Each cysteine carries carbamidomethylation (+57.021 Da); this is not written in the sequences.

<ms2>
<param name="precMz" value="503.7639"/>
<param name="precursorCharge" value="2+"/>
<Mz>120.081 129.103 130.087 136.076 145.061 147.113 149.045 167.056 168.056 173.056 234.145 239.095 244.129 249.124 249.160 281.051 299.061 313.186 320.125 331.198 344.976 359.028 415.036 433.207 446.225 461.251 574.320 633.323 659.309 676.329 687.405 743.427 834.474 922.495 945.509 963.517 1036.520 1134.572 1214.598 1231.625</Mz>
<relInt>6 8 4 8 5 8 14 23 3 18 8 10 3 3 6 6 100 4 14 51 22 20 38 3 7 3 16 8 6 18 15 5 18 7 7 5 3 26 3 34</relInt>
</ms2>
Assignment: (+43.01)-EFIKDPSK
Certainty: fairly confident, 90%
Modified residues: carbamylation on the N-terminus
Molecular formula: C45H71N11O15
Calculated mass: 1005.5131 Da
Precursor mass error: +0.1 ppm
Intensity explained: 37%
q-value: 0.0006
Measured neutral mass: 1005.513 Da
Labelled peaks:
y3	331.198
b1	173.056
b5	676.329
y7	834.474
y5	574.320
y6	687.405
b2	320.125
y2	234.145
y1-H2O	129.103
y1	147.113
y4	446.225
b5-NH3	659.309
Imm-F	120.081
a1	145.061
y3-H2O	313.186
y1-NH3	130.087
b3	433.207

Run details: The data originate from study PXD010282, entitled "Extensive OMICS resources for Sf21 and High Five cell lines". Species in the dataset: Spodoptera frugiperda and Trichoplusia ni. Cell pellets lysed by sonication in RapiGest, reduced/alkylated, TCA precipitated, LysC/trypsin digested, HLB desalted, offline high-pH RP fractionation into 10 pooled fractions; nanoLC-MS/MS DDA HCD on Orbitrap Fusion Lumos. The sample: strain: High Five; material: cells; extract: tryptic peptides, high pH reversed-phase prefractionated; method: MaxQuant Andromeda peak list, HCD FTMS. For digestion, trypsin was used. Fragment m/z values are singly charged equivalents where a charge could be assigned, and as recorded otherwise.